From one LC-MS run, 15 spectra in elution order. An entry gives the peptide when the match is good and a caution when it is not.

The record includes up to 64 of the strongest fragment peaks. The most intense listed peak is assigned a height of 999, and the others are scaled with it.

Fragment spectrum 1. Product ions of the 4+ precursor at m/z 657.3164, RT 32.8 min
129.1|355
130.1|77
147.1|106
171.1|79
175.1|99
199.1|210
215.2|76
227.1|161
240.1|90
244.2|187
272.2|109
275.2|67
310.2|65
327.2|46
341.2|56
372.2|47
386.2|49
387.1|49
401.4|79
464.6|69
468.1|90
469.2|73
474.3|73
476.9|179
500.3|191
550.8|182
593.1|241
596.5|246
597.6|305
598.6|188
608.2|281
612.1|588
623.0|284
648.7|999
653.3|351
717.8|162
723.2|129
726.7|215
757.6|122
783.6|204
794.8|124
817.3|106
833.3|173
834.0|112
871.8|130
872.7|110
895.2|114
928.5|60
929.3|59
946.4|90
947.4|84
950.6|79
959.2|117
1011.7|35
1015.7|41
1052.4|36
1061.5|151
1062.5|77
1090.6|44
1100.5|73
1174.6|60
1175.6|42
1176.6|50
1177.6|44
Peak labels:
y1: 147.1
y2: 275.2
y7: 817.3
y8: 946.4
y9: 1061.5
y10: 1174.6
y15^2: 895.2
y15^3: 597.6
b5: 596.5
b8^2: 476.9
b13^2: 783.6
y1-H2O: 129.1
y8-H2O: 928.5
y9 isotope: 1062.5
y10 isotope: 1175.6
Sequence: KMQAHIQDLEEQ[Deamidated]LDEEEGARQK (40%) / KMQ[Deamidated]AHIQDLEEQLDEEEGARQK (25%) / KMQAHIQ[Deamidated]DLEEQLDEEEGARQK (15%)
The fragments leave the site open.

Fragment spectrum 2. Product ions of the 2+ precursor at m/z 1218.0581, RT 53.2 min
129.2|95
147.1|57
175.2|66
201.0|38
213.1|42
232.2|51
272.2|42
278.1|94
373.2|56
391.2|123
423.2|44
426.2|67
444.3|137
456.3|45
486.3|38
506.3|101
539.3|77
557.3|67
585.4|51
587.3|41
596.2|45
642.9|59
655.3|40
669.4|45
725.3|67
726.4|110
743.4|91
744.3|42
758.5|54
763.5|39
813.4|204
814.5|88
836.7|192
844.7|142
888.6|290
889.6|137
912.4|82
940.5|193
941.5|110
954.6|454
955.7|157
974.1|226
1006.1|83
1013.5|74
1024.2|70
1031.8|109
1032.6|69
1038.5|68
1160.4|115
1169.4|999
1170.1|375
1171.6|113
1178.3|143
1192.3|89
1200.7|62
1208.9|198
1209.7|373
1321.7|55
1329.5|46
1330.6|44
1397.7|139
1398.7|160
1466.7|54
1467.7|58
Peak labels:
y1: 147.1
y2: 278.1
y3: 391.2
y4: 506.3
y5: 669.4
y6: 726.4
y7: 813.4
y8: 912.4
y9: 1013.5
y11: 1171.6
y13: 1397.7
b5: 444.3
b6: 557.3
b8: 743.4
b10: 1038.5
b13: 1321.7
y1-H2O: 129.2
y14-H3PO4: 1466.7
b5-H2O: 426.2
b6-H2O: 539.3
b7-H2O: 596.2
b8-H2O: 725.3
b10-H3PO4: 940.5
b20-H3PO4^2: 974.1
precursor-H3PO4^2: 1169.4
precursor-H2O^2: 1208.9
b8 isotope: 744.3
y7 isotope: 814.5
b10-H3PO4 isotope: 941.5
y14-H3PO4 isotope: 1467.7
Sequence: AATEALGEKS[Phospho]PEGTTVSGYDIMK (98%)
Bond coverage: 15 of 22

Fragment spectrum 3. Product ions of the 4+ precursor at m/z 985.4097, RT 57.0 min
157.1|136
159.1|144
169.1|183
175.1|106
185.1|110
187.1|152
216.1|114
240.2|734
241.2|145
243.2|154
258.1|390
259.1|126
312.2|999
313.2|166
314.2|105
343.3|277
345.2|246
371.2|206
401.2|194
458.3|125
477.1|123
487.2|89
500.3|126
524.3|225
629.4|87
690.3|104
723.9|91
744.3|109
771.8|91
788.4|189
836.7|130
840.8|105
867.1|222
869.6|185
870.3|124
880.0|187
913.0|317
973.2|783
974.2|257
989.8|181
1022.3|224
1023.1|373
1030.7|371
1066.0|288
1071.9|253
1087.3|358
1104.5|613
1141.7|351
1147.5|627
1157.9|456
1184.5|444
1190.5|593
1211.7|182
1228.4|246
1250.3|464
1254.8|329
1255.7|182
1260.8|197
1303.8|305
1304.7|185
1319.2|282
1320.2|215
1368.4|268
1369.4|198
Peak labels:
y1: 175.1
y2: 312.2
y4: 524.3
y6: 788.4
y16^2: 1023.1
y21^2: 1303.8
y22^2: 1368.4
y25^3: 1022.3
y26^3: 1066.0
y27^3: 1104.5
y28^3: 1147.5
b2: 187.1
b3: 258.1
b4: 371.2
b5: 500.3
b6: 629.4
b7: 744.3
b20^2: 1141.7
y6-H3PO4: 690.3
y7-NH3: 870.3
b2-H2O: 169.1
b3-H2O: 240.2
a2: 159.1
a4: 343.3
y21^3 or y7-H2O: 869.6
y21-H3PO4^2 or b22-H2O^2: 1254.8
Sequence: VSALEEDMDDVESSEEEEEEDEKLERVPS[Phospho]PDHR (95%)
Bond coverage: 15 of 32

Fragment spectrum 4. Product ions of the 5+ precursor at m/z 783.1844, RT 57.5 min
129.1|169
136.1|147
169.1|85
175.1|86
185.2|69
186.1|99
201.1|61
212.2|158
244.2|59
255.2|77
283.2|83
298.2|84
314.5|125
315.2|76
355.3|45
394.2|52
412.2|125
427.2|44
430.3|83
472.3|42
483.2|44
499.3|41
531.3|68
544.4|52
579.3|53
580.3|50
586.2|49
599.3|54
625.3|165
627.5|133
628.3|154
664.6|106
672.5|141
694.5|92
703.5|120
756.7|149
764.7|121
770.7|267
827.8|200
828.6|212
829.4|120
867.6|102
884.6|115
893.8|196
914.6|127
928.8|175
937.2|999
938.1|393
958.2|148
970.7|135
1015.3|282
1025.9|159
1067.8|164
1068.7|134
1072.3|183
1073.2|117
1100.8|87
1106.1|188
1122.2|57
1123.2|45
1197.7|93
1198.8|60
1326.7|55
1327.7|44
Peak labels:
y4: 544.4
y5: 672.5
y10: 1197.7
y10^2: 599.3
y11: 1326.7
y13^2: 770.7
y15^2: 893.8
y16^2: 937.2
y18^2: 1015.3
y19^2: 1072.3
b3: 212.2
b4: 283.2
b5: 412.2
b19^2: 970.7
y1-H2O: 129.1
b5-H2O: 394.2
b7-H2O: 579.3
a4: 255.2
y10 isotope: 1198.8
y11 isotope: 1327.7
Sequence: GGPAEGQLQENDRVAM[Oxidation]VNGVSMDNVEHAFAVQQLRK via the M+1 peak (45%) / GGPAEGQLQENDRVAM[Oxidation]VN[Deamidated]GVSMDNVEHAFAVQQLRK (35%) / GGPAEGQLQENDRVAM[Oxidation]VNGVSMDN[Deamidated]VEHAFAVQQLRK (5%)
The 1 Da shift has two readings: isotope or deamidation.

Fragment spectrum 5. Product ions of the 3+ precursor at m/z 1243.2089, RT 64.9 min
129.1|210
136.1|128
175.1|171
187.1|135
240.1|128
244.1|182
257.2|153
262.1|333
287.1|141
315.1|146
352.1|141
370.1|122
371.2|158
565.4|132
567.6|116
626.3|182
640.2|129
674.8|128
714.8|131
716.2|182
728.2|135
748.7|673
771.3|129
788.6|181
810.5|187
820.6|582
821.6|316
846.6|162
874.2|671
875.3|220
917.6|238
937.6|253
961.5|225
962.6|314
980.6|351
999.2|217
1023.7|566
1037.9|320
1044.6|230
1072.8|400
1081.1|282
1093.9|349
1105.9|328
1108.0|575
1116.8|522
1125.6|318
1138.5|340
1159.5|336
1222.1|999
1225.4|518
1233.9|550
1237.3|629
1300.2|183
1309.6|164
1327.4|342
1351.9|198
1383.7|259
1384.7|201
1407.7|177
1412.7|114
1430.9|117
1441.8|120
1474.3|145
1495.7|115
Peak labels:
y1: 175.1
y2: 262.1
y5: 565.4
y6: 728.2
y8: 962.6
y9: 1125.6
y13: 1495.7
y13^2: 748.7
y23^2: 1327.4
y26^3: 999.2
y30^3: 1138.5
b2: 187.1
b3: 244.1
b4: 315.1
b9: 846.6
b10: 961.5
b19^2: 1037.9
b20^2: 1081.1
b21^2: 1116.8
immonium Y: 136.1
Sequence: ADGATSDDLDLHDDRLSYLSAPGSEYSM[Oxidation]YSTDSR via the M+1 peak (99%)
Bond coverage: 16 of 33

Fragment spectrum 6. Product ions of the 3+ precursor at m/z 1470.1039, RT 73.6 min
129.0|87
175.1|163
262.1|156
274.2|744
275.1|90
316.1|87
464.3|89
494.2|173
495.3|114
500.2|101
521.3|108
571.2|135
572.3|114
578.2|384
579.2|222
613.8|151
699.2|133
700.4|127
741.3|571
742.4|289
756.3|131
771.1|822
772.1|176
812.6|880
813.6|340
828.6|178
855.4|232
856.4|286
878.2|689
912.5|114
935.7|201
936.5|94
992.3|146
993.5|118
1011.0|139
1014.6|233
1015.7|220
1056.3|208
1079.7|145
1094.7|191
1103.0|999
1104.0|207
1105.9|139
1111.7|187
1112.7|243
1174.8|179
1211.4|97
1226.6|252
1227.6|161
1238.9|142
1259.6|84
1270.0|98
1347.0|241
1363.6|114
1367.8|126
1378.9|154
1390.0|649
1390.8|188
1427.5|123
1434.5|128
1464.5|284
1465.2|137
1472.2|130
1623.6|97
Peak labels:
y1: 175.1
y2: 274.2
y9: 1014.6
y11: 1226.6
y11^2: 613.8
y14^2: 771.1
y15^2: 828.6
y16^2: 878.2
y17^2: 935.7
y19^2: 1056.3
y20^2: 1105.9
b4: 494.2
b11: 1363.6
b21^2: 1270.0
b36^3: 1378.9
b23-H2O^2: 1367.8
y18^2 or y26^3: 992.3
b24^2 or b12: 1434.5
y11 isotope: 1227.6
Sequence: KLHDEEIQELQAQIQEQHVQIDVDVSKPDLTAALRDVR via the M+1 peak (85%)
Bond coverage: 12 of 37

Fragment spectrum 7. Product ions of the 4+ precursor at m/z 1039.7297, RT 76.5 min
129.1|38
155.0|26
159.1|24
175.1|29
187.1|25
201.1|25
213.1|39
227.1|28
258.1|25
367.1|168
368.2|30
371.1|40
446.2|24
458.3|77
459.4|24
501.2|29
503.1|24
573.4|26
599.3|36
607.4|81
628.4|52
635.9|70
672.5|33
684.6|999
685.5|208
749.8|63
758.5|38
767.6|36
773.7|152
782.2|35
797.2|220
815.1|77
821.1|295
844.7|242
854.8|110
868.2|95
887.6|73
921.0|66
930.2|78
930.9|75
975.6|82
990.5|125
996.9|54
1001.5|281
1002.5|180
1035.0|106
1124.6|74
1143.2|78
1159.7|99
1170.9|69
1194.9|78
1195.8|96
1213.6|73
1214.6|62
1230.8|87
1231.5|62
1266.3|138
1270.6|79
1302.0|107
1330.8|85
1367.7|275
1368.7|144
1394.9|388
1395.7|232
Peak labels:
y1: 175.1
y4: 458.3
y5: 573.4
y6: 672.5
y9: 1001.5
y11: 1213.6
y11^2: 607.4
y12: 1270.6
y12^2: 635.9
y13: 1367.7
y13^2: 684.6
b3: 371.1
b5: 599.3
b8: 990.5
b19^2: 1159.7
b19^3: 773.7
b20^3: 797.2
b21^2: 1230.8
b21^3: 821.1
b22^2: 1266.3
b23^2: 1302.0
b23^3: 868.2
b25^2: 1394.9
a1: 129.1
precursor-H2O^4: 1035.0
y4 isotope: 459.4
y9 isotope: 1002.5
y11 isotope: 1214.6
y13 isotope: 1368.7
Sequence: RVDIDEFDENKFVDEHEEAAAAAGEPGPDPCEVDGLLR via the M+1 peak (90%) / RVDIDEFDEN[Deamidated]KFVDEHEEAAAAAGEPGPDPCEVDGLLR (10%)
The 1 Da shift has two readings: isotope or deamidation.
Bond coverage: 16 of 37

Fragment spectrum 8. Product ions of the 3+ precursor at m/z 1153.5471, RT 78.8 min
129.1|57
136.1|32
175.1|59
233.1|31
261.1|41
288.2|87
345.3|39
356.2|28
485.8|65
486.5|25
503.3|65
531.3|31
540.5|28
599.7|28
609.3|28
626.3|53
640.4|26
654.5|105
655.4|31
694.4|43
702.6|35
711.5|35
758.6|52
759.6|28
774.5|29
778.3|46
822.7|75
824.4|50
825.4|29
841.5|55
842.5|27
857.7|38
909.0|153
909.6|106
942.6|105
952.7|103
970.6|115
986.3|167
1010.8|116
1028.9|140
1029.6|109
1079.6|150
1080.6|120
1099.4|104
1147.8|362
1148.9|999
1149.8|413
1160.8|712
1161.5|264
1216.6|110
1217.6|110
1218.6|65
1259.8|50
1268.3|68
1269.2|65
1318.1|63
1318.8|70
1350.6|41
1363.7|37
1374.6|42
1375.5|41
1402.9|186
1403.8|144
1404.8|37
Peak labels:
y1: 175.1
y2: 288.2
y4: 531.3
y5: 694.4
y6: 841.5
y7: 942.6
y8: 1079.6
y8^2: 540.5
y9: 1216.6
y12^2: 822.7
y14^2: 952.7
y17^2: 1160.8
y23^3: 986.3
y26^3: 1099.4
b2: 261.1
b4: 503.3
b5: 640.4
b13^2: 778.3
y6-NH3: 824.4
b3-H2O: 356.2
b11-H2O^2: 654.5
a2: 233.1
precursor-H2O^3: 1147.8
y6-NH3 isotope: 825.4
y6 isotope: 842.5
y8 isotope: 1080.6
Sequence: YPIEHGIITN[Deamidated]WDDMEKIWHHTFYNELR (65%)

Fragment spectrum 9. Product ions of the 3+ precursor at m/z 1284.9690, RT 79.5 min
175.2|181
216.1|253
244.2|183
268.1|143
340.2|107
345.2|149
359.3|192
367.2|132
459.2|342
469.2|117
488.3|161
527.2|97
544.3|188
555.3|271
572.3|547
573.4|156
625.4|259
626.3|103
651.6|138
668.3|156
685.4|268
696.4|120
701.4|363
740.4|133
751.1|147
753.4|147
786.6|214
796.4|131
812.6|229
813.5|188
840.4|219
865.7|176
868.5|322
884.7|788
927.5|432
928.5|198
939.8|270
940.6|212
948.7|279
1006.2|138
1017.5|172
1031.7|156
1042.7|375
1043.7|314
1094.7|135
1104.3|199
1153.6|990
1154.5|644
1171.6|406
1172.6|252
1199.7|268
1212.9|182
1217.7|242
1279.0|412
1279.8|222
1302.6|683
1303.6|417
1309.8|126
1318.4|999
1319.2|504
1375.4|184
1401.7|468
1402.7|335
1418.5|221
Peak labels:
y1: 175.2
y3: 359.3
y4: 488.3
y5: 625.4
y6: 753.4
y7: 840.4
y8: 927.5
y9: 1042.7
y10: 1171.6
y11: 1302.6
y12: 1401.7
y12^2: 701.4
y13^2: 751.1
y14^2: 786.6
y16^2: 884.7
y17^2: 948.7
y18^2: 1006.2
y24^2: 1318.4
y26^2: 1418.5
b2: 216.1
b3: 345.2
b4: 459.2
b5: 572.3
b6: 685.4
b9: 1017.5
b5-NH3: 555.3
b6-NH3: 668.3
b7-NH3: 796.4
b11-H2O: 1199.7
a5: 544.3
y22^2 or y33^3: 1212.9
precursor-H2O^3: 1279.0
b5 isotope: 573.4
y5 isotope: 626.3
y8 isotope: 928.5
y9 isotope: 1043.7
y10 isotope: 1172.6
y11 isotope: 1303.6
y12 isotope: 1402.7
Sequence: SQENILQGFSLPNKEGVDQPVAVVMEDSSQHEALR via the M+1 peak (70%) / SQENILQGFSLPNKEGVDQ[Deamidated]PVAVVMEDSSQHEALR (10%) / SQENILQGFSLPN[Deamidated]KEGVDQPVAVVMEDSSQHEALR (5%)

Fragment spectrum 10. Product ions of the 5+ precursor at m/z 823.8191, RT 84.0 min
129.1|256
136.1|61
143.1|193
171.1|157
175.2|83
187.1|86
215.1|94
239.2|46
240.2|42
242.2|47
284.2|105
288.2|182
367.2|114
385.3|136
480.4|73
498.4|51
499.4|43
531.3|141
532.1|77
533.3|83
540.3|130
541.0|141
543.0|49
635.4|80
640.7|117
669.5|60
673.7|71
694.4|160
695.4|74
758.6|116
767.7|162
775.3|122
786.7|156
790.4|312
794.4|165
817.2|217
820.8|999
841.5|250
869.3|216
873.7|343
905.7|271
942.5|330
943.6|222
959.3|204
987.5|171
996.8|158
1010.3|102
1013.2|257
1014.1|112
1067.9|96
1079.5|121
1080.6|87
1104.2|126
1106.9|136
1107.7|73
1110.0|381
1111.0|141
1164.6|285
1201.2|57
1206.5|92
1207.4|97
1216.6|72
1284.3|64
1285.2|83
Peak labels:
y1: 175.2
y2: 288.2
y4: 531.3
y5: 694.4
y6: 841.5
y7: 942.5
y8: 1079.5
y8^2: 540.3
y9: 1216.6
y11^2: 758.6
y16^2: 1067.9
y19^2: 1284.3
y23^3: 996.8
y26^3: 1110.0
b2: 171.1
b3: 284.2
b4: 385.3
b5: 498.4
b14^2: 775.3
b19^2: 1106.9
b25^3: 1013.2
b4-H2O: 367.2
b5-H2O: 480.4
b16-H2O^2: 873.7
a2: 143.1
immonium Y: 136.1
y5 isotope: 695.4
y7 isotope: 943.6
y8 isotope: 1080.6
Sequence: GILTLKYPIEHGIITNW[Dioxidation]DDMEKIWHHTFYNELR (70%) / GILTLKYPIEHGIITNWDDM[Dioxidation]EKIWHHTFYNELR (5%)
The fragments leave the site open.

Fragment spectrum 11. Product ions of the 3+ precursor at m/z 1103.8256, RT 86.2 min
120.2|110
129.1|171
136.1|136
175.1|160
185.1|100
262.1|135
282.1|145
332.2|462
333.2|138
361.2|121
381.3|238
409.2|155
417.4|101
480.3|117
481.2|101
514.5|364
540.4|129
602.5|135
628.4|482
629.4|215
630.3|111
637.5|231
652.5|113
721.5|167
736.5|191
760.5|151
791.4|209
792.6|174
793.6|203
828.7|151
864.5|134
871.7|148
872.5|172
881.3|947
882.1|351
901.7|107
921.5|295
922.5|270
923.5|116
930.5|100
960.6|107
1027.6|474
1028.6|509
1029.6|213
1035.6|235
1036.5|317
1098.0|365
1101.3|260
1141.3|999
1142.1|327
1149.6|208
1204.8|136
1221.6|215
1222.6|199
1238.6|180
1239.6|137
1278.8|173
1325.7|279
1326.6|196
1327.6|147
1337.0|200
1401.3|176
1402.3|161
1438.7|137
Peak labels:
y1: 175.1
y6: 736.5
y7: 864.5
y8: 921.5
y9: 1036.5
y10: 1149.6
y12^2: 721.5
y20^2: 1141.3
y23^2: 1337.0
b3: 262.1
b4: 409.2
b6: 637.5
b9: 1028.6
a4: 381.3
a5: 480.3
b23-H2O^2 or y11: 1278.8
precursor-H2O^3: 1098.0
immonium F: 120.2
immonium Y: 136.1
b9 isotope: 1029.6
Sequence: GFGFVEFEDPR[Deamidated]DADDAVYELDGKELCSER (45%) / GFGFVEFEDPRDADDAVYELDGKELCSER via the M+1 peak (40%)
The 1 Da shift has two readings: isotope or deamidation.

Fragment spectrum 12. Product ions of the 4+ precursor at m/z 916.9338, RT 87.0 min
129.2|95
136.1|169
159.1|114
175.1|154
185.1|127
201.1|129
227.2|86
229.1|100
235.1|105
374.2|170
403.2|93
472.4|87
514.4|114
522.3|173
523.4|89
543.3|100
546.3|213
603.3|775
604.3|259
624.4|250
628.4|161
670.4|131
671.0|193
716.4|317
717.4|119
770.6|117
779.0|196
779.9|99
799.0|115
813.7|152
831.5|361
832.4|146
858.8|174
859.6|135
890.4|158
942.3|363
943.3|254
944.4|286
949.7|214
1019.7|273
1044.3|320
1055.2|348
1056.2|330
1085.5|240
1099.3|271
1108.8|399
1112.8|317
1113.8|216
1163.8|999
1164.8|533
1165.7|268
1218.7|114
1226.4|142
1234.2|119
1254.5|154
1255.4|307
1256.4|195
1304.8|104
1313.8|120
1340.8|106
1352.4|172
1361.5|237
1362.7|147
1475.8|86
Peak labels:
y1: 175.1
y4: 374.2
y6: 546.3
y7: 603.3
y8: 716.4
y9: 831.5
y10: 944.4
y15^2: 670.4
y22^2: 1019.7
y23^2: 1055.2
y26^2: 1234.2
b8^2: 472.4
b10: 1085.5
b10^2: 543.3
b12: 1313.8
b18^2: 949.7
b21^2: 1099.3
b22^2: 1163.8
b27-H2O^2: 1352.4
a2: 159.1
b27^2 or y29^2: 1361.5
y7 isotope: 604.3
y8 isotope: 717.4
y9 isotope: 832.4
Sequence: ADLMDRLQAALDNEAGGRPAMEPGN[Ammonia-loss]GSLDLGGDAAGR (35%)

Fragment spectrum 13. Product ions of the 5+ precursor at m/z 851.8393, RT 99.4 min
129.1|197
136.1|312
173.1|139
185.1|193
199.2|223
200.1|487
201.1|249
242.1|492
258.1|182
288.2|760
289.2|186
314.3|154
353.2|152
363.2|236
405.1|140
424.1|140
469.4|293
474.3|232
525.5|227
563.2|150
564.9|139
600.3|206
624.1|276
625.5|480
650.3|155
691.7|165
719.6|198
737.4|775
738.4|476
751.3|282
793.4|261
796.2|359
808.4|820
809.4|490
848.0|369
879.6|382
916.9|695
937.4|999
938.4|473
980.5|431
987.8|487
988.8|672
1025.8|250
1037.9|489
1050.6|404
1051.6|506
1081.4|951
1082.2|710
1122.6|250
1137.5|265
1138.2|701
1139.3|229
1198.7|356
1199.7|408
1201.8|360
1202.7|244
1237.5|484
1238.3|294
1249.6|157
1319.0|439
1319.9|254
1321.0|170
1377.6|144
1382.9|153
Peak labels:
y2: 288.2
y11: 1198.7
y19^2: 1037.9
y20^2: 1081.4
y21^2: 1137.5
y22^2: 1201.8
y23^2: 1237.5
y24^2: 1319.0
y24^3: 879.6
y25^2: 1382.9
b6: 737.4
b7: 808.4
b8: 937.4
b8^2: 469.4
b9: 1050.6
b11: 1249.6
b11^2: 625.5
b12 or b24^2: 1377.6
immonium Y: 136.1
b6 isotope: 738.4
b7 isotope: 809.4
b8 isotope: 938.4
Sequence: VHEEEIAELQAQIQYAQISVEMDVSSKPDLSAALKDIR via the M+1 peak (98%)
Bond coverage: 14 of 37

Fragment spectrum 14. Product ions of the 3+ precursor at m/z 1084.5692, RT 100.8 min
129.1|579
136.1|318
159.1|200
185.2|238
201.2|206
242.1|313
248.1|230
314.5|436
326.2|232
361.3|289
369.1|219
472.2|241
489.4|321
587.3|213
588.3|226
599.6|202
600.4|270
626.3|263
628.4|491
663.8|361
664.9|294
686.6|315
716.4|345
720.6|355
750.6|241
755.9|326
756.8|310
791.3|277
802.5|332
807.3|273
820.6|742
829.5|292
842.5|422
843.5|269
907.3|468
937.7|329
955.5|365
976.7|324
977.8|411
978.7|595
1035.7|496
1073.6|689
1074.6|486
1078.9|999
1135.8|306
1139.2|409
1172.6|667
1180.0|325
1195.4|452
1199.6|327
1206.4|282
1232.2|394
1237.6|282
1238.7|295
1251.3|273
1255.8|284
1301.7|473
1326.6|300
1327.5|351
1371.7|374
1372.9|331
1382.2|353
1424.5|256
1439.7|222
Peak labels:
y2: 248.1
y3: 361.3
y4: 489.4
y5: 588.3
y6: 716.4
y7: 829.5
y9: 1073.6
y10: 1172.6
y10^2: 587.3
y12: 1371.7
y12^2: 686.6
y13^2: 750.6
y14^2: 807.3
y16^2: 907.3
b2: 242.1
b6: 626.3
b9: 955.5
b12: 1326.6
b12^2: 663.8
b13: 1439.7
b13^2: 720.6
b14^2: 755.9
b15^2: 820.6
b18^2: 976.7
b25^2: 1382.2
y1-H2O: 129.1
y4-NH3: 472.2
b8 or y22^3: 842.5
precursor-H2O^3: 1078.9
y9 isotope: 1074.6
Sequence: KLD[Dehydrated]GETTDLQDQIAELQAQVDELKVQLTK (25%) / KLDGE[Dehydrated]TTDLQDQIAELQAQVDELKVQLTK (20%) / KLDGET[Dehydrated]TDLQDQIAELQAQVDELKVQLTK (15%) / KLDGETTD[Dehydrated]LQDQIAELQAQVDELKVQLTK (15%)
The fragments leave the site open.

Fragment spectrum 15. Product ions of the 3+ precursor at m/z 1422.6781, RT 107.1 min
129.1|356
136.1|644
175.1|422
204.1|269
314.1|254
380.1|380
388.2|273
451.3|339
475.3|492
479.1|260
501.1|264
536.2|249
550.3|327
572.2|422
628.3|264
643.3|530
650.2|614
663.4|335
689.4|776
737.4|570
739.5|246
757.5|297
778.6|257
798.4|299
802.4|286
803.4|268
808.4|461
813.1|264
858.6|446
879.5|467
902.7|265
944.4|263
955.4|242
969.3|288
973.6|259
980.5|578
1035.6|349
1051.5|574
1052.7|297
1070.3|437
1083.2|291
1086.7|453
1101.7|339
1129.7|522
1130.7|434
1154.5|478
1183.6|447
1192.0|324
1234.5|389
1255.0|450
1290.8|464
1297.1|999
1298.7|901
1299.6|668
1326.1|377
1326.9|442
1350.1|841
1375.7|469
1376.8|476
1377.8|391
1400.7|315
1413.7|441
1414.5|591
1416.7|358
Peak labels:
y1: 175.1
y4: 475.3
y6: 689.4
y7: 802.4
y10: 1086.7
y12: 1298.7
y23^2: 1255.0
y24^2: 1290.8
y25^2: 1326.1
y26^2: 1376.8
b3: 380.1
b4: 479.1
b5: 550.3
b6: 663.4
b7: 778.6
b10: 1183.6
y8^2 or a4: 451.3
y22^3 or b14^2: 808.4
precursor-H2O^3: 1416.7
immonium Y: 136.1
y12 isotope: 1299.6
Sequence: LCYVALDFEQ[Deamidated]EMATAASSSSLEKSYELPDGQVITIGNER (60%) / LCYVALDFEQEMATAASSSSLEKSYELPDGQVITIGNER via the M+1 peak (25%)
The 1 Da shift has two readings: isotope or deamidation.

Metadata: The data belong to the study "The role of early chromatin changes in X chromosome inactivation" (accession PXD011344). Organism(s): Mus musculus. Proteins were cut into peptides with trypsin. Instrument and fragmentation method: Orbitrap Fusion, HCD. Fragment masses are of low resolution, good to about 0.5 m/z.